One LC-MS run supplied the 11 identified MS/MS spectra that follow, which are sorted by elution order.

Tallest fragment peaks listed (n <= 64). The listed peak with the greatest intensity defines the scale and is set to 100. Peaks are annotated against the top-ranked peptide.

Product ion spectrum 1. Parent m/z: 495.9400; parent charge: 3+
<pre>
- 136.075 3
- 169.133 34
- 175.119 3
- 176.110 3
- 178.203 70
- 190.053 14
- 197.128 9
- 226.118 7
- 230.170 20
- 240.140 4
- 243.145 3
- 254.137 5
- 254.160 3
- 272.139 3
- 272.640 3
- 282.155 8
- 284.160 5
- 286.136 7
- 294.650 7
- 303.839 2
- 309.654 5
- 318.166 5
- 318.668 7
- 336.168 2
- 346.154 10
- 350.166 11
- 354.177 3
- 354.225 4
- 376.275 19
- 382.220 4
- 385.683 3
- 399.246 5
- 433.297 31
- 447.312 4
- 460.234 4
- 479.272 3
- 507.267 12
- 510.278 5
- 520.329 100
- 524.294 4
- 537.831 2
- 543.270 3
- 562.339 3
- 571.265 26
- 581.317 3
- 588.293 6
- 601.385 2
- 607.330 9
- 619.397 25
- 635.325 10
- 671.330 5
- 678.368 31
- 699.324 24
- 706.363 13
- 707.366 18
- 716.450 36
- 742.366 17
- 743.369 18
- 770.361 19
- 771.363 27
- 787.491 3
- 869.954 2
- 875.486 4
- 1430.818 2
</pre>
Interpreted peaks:
  169.133 internal PV-CO
  190.053 b1
  197.128 internal PV
  226.118 internal PQ
  230.170 tag ion
  254.160 internal RP
  282.155 b2-CH4SO
  284.160 internal PVS
  286.136 b4 2+
  346.154 b2
  350.166 b5 2+
  354.177 internal PQQ
  376.275 y1
  382.220 internal RPQ
  385.683 b6 2+
  433.297 y2
  507.267 b4-CH4SO
  510.278 internal RPQQ
  520.329 y3
  543.270 a4
  571.265 b4
  601.385 y4-H2O
  619.397 y4
  635.325 b5-CH4SO
  671.330 a5
  699.324 b5
  706.363 b6-CH4SO
  716.450 y5
  742.366 a6
  770.361 b6
  787.491 y6
Assignment: [+42.0106]-M[+15.9949]RPQQAPVSGK[+229.1629], probability 0.99

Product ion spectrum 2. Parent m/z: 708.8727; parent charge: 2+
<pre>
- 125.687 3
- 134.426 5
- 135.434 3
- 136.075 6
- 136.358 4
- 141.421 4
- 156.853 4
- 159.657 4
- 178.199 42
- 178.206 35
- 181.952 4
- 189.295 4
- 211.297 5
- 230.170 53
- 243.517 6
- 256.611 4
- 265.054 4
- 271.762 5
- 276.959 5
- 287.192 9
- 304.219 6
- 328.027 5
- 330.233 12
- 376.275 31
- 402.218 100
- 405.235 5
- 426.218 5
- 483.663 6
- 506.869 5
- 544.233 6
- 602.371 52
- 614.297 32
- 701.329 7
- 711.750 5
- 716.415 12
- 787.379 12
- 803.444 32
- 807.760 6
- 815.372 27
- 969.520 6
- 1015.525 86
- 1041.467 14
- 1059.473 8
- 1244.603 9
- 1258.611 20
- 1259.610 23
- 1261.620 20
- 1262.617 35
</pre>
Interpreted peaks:
  230.170 tag ion
  287.192 b1
  376.275 y1
  402.218 b2
  602.371 y3
  614.297 b4
  701.329 b5
  716.415 y4
  787.379 a6
  803.444 y5
  815.372 b6
  1015.525 y7
  1041.467 b8
Assignment: [+229.1629]-GDPDSNPEK[+229.1629], probability 0.99

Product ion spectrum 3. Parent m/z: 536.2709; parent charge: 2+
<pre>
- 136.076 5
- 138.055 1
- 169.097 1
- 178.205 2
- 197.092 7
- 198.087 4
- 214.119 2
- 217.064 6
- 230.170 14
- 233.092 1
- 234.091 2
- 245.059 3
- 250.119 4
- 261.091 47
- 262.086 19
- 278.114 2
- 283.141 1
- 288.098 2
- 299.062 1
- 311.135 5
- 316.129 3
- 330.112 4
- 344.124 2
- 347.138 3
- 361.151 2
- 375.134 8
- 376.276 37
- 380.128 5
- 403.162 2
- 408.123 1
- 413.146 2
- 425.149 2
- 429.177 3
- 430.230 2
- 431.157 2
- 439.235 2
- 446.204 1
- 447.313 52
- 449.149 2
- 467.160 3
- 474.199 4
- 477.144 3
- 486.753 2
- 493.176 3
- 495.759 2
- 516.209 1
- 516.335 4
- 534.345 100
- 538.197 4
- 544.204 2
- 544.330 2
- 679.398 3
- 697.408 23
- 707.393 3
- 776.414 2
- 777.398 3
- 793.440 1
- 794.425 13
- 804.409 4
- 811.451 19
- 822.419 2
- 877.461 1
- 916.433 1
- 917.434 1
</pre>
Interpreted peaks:
  136.076 immonium Y
  197.092 b2-CH4SO
  230.170 tag ion
  233.092 a2
  234.091 internal M[+15.9949]N-CO
  250.119 internal NY-CO
  261.091 b2
  262.086 internal M[+15.9949]N
  278.114 internal NY
  311.135 b3-CH4SO
  347.138 a3
  375.134 b3
  376.276 y1
  425.149 internal M[+15.9949]NY
  447.313 y2
  474.199 b4-CH4SO
  516.335 y3-H2O
  534.345 y3
  538.197 b4
  679.398 y4-H2O
  697.408 y4
  793.440 y5-H2O
  794.425 y5-NH3
  811.451 y5
Assignment: [+42.0106]-AM[+15.9949]NYSAK[+229.1629], probability 0.99

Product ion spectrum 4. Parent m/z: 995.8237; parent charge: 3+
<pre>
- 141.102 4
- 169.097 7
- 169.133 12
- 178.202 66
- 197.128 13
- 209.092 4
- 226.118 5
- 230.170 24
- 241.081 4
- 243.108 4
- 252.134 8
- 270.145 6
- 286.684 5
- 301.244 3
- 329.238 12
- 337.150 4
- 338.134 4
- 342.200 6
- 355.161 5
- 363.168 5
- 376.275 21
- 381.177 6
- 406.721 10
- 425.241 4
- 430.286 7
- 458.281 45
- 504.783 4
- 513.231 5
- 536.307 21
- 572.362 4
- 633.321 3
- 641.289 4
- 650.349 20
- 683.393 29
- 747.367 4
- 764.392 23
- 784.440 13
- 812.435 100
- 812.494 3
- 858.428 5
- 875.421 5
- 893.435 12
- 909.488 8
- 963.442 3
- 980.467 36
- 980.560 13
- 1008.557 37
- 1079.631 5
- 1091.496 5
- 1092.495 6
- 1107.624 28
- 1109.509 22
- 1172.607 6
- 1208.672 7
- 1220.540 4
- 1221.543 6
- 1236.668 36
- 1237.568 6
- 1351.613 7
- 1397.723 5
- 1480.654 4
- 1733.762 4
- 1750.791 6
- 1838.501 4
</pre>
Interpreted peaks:
  141.102 internal PA-CO
  169.097 internal PA
  169.133 internal PV-CO
  197.128 internal PV
  226.118 internal PQ
  230.170 tag ion
  243.108 internal NQ
  252.134 internal PAT-H2O
  270.145 internal PAT
  301.244 a1
  329.238 b1
  337.150 internal EPQ-H2O
  355.161 internal EPQ
  376.275 y1
  425.241 internal EPVV
  430.286 a2
  458.281 b2
  513.231 internal PATEN
  536.307 y2
  633.321 y3-NH3
  641.289 internal PATENQ
  650.349 y3
  683.393 b4
  747.367 y4-NH3
  764.392 y4
  784.440 a5
  812.435 b5
  875.421 y5-H2O
  893.435 y5
  909.488 b6
  963.442 y6-NH3
  980.467 y6
  980.560 a7
  1008.557 b7
  1079.631 a8
  1091.496 y7-H2O
  1092.495 y7-H2O isotope
  1107.624 b8
  1109.509 y7
  1208.672 a9
  1220.540 y8-NH3
  1236.668 b9
  1237.568 y8
  1351.613 y9
  1480.654 y10
Assignment: [+229.1629]-VEPQEPVVEPATENQESENNC[+57.0215]K[+229.1629], probability 0.99

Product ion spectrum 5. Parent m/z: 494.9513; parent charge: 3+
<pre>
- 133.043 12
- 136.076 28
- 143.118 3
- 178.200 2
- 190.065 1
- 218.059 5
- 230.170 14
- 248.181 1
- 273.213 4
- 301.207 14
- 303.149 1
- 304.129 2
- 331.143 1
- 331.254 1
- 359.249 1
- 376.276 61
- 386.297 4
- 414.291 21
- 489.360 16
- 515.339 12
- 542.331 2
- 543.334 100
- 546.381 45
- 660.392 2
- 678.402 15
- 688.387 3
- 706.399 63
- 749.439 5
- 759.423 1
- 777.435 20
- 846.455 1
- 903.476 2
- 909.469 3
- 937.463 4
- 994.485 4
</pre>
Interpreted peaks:
  133.043 immonium C(cam)
  136.076 immonium Y
  190.065 internal C[+57.0215]G-CO
  218.059 internal C[+57.0215]G
  230.170 tag ion
  273.213 a1
  301.207 b1
  331.143 internal C[+57.0215]GI
  359.249 y1-NH3
  376.276 y1
  386.297 a2
  414.291 b2
  489.360 y2
  515.339 a3
  543.334 b3
  546.381 y3
  678.402 a4
  688.387 b4-H2O
  706.399 b4
  749.439 a5
  759.423 b5-H2O
  777.435 b5
  909.469 a6
  937.463 b6
  994.485 b7
Assignment: [+229.1629]-ALEYAC[+57.0215]GIK[+229.1629], probability 0.99

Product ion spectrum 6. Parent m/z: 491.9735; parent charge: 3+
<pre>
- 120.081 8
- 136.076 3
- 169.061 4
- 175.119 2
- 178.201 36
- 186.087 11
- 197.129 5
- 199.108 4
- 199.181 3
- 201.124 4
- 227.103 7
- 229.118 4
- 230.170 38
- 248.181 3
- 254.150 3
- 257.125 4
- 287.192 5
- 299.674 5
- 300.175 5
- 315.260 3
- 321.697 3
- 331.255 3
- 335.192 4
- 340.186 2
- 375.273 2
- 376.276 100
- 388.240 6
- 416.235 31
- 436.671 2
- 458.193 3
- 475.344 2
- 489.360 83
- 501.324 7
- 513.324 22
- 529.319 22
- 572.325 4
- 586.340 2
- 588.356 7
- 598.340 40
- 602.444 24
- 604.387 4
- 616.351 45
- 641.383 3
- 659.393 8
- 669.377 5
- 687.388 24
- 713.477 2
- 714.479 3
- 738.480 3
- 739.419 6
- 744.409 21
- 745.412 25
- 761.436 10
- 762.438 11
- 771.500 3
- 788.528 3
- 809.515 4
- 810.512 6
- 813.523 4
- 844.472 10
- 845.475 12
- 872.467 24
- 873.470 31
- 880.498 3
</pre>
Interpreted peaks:
  186.087 internal GQ
  201.124 internal LS
  230.170 tag ion
  257.125 internal AGQ
  287.192 b1
  376.276 y1
  388.240 a2
  416.235 b2
  489.360 y2
  501.324 a3
  529.319 b3
  588.356 a4
  598.340 b4-H2O
  602.444 y3
  616.351 b4
  659.393 a5
  669.377 b5-H2O
  687.388 b5
  713.477 y4-NH3
  744.409 b6
  844.472 a7
  872.467 b7
Assignment: [+229.1629]-GELSAGQLLK[+229.1629], probability 0.99

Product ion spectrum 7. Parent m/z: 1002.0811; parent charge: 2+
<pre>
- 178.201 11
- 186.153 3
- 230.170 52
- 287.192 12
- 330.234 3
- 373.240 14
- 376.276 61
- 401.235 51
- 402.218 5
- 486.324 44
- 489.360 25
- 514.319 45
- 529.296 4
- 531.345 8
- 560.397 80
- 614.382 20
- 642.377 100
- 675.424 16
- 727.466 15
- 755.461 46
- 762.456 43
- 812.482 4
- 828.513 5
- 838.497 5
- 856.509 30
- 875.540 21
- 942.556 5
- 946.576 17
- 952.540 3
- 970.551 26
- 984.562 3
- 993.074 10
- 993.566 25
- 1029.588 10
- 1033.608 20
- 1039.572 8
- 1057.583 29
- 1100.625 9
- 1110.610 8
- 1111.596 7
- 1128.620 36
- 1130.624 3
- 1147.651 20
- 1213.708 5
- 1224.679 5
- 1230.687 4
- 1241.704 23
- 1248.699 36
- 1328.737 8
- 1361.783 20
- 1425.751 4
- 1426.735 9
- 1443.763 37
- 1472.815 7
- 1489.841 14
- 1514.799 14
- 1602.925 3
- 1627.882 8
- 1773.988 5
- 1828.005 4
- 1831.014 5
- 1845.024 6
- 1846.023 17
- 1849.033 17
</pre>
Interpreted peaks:
  230.170 tag ion
  287.192 b1
  373.240 a2
  376.276 y1
  401.235 b2
  486.324 a3
  489.360 y2
  514.319 b3
  560.397 y3
  614.382 a4
  642.377 b4
  675.424 y4
  727.466 a5
  755.461 b5
  762.456 y5
  828.513 a6
  838.497 b6-H2O
  856.509 b6
  875.540 y6
  942.556 a7
  946.576 y7
  952.540 b7-H2O
  970.551 b7
  993.074 precursor-H2O 2+
  993.566 precursor-NH3 2+
  1029.588 a8
  1033.608 y8
  1039.572 b8-H2O
  1057.583 b8
  1100.625 a9
  1110.610 b9-H2O
  1111.596 b9-NH3
  1128.620 b9
  1130.624 y9-NH3
  1147.651 y9
  1213.708 a10
  1224.679 b10-NH3
  1230.687 y10-H2O
  1241.704 b10
  1248.699 y10
  1328.737 b11
  1361.783 y11
  1425.751 b12-H2O
  1426.735 b12-NH3
  1443.763 b12
  1472.815 y12-NH3
  1489.841 y12
  1514.799 b13
  1602.925 y13
  1627.882 b14
Assignment: [+229.1629]-GNIQLTNSAISDALK[+229.1629], probability 0.99

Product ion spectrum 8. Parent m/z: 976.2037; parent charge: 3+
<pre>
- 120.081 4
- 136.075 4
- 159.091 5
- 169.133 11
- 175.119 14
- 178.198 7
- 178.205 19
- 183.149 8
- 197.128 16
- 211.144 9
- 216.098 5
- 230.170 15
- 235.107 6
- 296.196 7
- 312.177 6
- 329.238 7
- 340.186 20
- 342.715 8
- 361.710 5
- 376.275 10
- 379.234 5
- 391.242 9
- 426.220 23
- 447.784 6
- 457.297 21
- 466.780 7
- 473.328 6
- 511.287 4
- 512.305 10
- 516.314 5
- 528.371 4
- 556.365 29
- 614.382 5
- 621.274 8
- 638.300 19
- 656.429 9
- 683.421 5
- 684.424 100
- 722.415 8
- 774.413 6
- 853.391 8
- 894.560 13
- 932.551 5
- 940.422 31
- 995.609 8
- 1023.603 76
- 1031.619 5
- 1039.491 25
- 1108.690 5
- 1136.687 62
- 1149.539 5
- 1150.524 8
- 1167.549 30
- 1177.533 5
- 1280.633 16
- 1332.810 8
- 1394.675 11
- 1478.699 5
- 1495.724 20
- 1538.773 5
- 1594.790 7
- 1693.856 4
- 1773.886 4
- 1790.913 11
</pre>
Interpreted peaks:
  169.133 internal PV-CO
  175.119 y1
  183.149 internal PL-CO
  197.128 internal PV
  211.144 internal PL
  216.098 internal TN
  230.170 tag ion
  296.196 internal PVV
  312.177 y2
  329.238 b1
  340.186 internal PLE
  426.220 y3
  457.297 b2
  511.287 internal PVVTN
  528.371 a3
  556.365 b3
  621.274 y5-NH3
  638.300 y5
  656.429 a4
  684.424 b4
  853.391 y7
  894.560 b6
  940.422 y8
  995.609 a7
  1023.603 b7
  1039.491 y9
  1108.690 a8
  1136.687 b8
  1149.539 y10-H2O
  1150.524 y10-NH3
  1167.549 y10
  1280.633 y11
  1332.810 b10
  1394.675 y12
  1478.699 y13-NH3
  1495.724 y13
  1594.790 y14
  1693.856 y15
  1773.886 y16-NH3
  1790.913 y16
Assignment: [+229.1629]-VQVQPLELPVVTNIQVSSQPDNHR, probability 0.99

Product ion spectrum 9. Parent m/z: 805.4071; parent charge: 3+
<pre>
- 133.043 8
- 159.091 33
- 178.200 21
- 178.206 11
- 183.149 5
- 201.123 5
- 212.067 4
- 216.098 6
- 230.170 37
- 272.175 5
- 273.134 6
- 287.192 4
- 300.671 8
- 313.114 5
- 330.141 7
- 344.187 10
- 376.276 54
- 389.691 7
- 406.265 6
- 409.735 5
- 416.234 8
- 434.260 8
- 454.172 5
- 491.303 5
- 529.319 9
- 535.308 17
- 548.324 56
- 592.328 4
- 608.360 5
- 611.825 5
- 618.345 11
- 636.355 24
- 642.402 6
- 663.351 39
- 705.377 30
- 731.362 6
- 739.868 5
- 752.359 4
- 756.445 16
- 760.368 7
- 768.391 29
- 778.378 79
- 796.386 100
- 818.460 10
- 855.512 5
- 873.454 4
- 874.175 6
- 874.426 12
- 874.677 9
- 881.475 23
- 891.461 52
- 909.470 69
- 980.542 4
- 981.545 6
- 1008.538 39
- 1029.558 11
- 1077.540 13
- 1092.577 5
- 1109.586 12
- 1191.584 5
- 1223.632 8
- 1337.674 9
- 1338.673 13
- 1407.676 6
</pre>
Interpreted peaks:
  133.043 immonium C(cam)
  159.091 immonium W
  201.123 internal VT
  216.098 internal TN
  230.170 tag ion
  287.192 b1
  330.141 internal TNN
  376.276 y1
  389.691 y5 2+
  406.265 a2
  434.260 b2
  491.303 y2
  535.308 b3
  548.324 y3
  608.360 a4
  618.345 b4-H2O
  636.355 b4
  663.351 y4
  760.368 y5-H2O
  768.391 a5
  778.378 y5
  796.386 b5
  873.454 y6-H2O
  881.475 a6
  891.461 y6
  909.470 b6
  980.542 a7
  1008.538 b7
  1077.540 y7
  1109.586 b8
  1191.584 y8
  1223.632 b9
  1337.674 b10
  1338.673 b10 isotope
Assignment: [+229.1629]-GFTTC[+57.0215]IVTNNWLDDGDK[+229.1629], probability 0.99

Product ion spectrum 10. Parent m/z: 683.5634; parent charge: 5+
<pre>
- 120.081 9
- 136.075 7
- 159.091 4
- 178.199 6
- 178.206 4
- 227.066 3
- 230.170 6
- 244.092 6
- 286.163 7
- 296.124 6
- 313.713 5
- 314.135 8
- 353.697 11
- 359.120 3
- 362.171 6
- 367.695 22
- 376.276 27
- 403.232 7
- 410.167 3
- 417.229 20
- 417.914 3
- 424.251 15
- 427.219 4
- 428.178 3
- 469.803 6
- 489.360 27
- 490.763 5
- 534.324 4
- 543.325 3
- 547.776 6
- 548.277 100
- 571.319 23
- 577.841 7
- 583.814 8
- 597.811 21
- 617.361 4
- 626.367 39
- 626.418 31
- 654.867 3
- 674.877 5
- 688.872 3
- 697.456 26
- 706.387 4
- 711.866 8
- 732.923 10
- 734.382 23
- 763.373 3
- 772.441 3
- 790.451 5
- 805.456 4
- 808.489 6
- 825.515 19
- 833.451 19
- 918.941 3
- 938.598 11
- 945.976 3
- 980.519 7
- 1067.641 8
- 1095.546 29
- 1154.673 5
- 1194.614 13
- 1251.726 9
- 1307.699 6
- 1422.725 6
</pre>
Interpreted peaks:
  120.081 immonium F
  136.075 immonium Y
  230.170 tag ion
  244.092 internal DQ
  286.163 b3 2+
  296.124 internal PSE-H2O
  313.713 y3 2+
  314.135 internal PSE
  359.120 internal DQD
  362.171 internal VFD
  367.695 b4 2+
  376.276 y1
  417.229 b5 2+
  417.914 y9 3+
  424.251 b2
  427.219 internal PSEI
  428.178 internal NPSE
  469.803 y6 2+
  489.360 y2
  490.763 b6 2+
  534.324 y7 2+
  543.325 a3
  548.277 b7 2+
  571.319 b3
  577.841 y8 2+
  597.811 b8 2+
  617.361 y9-H2O 2+
  626.367 y9 2+
  626.418 y3
  674.877 y10-NH3 2+
  697.456 y4
  706.387 a4
  711.866 b10 2+
  732.923 y11 2+
  734.382 b4
  805.456 a5
  808.489 y5-NH3
  825.515 y5
  833.451 b5
  918.941 b14 2+
  938.598 y6
  980.519 b6
  1067.641 y7
  1095.546 b7
  1154.673 y8
  1194.614 b8
  1251.726 y9
  1307.699 b9
  1422.725 b10
Assignment: [+229.1629]-GHFYVFDVLDQDGNIVNPSEIQAHLK[+229.1629], probability 0.99

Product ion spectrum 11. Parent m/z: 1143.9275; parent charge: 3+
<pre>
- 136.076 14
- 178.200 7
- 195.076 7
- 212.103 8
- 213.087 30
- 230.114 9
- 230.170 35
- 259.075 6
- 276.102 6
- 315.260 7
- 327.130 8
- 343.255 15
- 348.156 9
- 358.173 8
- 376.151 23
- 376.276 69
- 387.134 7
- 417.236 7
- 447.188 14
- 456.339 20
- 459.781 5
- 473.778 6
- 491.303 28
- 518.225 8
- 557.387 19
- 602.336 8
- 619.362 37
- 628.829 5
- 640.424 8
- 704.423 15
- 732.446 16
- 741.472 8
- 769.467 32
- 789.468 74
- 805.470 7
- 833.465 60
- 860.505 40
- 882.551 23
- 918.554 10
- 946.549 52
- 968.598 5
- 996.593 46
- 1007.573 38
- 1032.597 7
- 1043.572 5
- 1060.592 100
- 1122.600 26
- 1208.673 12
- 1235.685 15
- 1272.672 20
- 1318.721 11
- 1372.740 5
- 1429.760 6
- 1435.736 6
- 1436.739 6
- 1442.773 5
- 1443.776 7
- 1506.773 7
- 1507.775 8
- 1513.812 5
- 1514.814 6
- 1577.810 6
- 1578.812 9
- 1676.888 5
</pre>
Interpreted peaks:
  136.076 immonium Y
  212.103 internal NP
  213.087 internal PD
  230.114 internal TQ
  230.170 tag ion
  276.102 internal QM[+15.9949]
  315.260 a1
  327.130 internal NPD
  343.255 b1
  358.173 internal TQQ
  376.151 internal PDY
  376.276 y1
  447.188 internal PDYA
  456.339 b2
  491.303 y2
  518.225 internal PDYAA
  557.387 b3
  602.336 y3-NH3
  619.362 y3
  640.424 b4-CH4SO
  704.423 b4
  732.446 y4
  769.467 b5-CH4SO
  789.468 y5
  805.470 a5
  833.465 b5
  860.505 y6
  882.551 b6-CH4SO
  918.554 a6
  946.549 b6
  996.593 b7-CH4SO
  1007.573 y7
  1032.597 a7
  1043.572 b7-NH3
  1060.592 b7
  1122.600 y8
  1208.673 b9-CH4SO
  1235.685 y9
  1272.672 b9
  1318.721 y10-CH4SO
  1435.736 b10
  1436.739 b10 isotope
  1442.773 b11-CH4SO
  1443.776 b11-CH4SO isotope
  1506.773 b11
  1507.775 b11 isotope
  1513.812 b12-CH4SO
  1514.814 b12-CH4SO isotope
  1577.810 b12
  1578.812 b12 isotope
Assignment: [+229.1629]-LLTM[+15.9949]EINPDYAAITQQM[+15.9949]LDFAGLQDK[+229.1629], probability 0.99

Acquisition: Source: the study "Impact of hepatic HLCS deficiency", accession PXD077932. The sample material stems from Mus musculus. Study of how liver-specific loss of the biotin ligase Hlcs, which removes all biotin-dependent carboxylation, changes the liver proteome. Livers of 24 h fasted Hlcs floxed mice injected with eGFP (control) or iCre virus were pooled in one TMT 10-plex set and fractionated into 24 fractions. Conditions of this sample: run type: fraction series; material: liver; genotype: Hlcs floxed; time: 24 h fasted; tmt mix: eGFP-injected control and iCre-injected Hlcs liver knockout; fraction: 7. Peptides were produced with trypsin as the protease. Fragmentation: HCD; instrument: Orbitrap Fusion Lumos.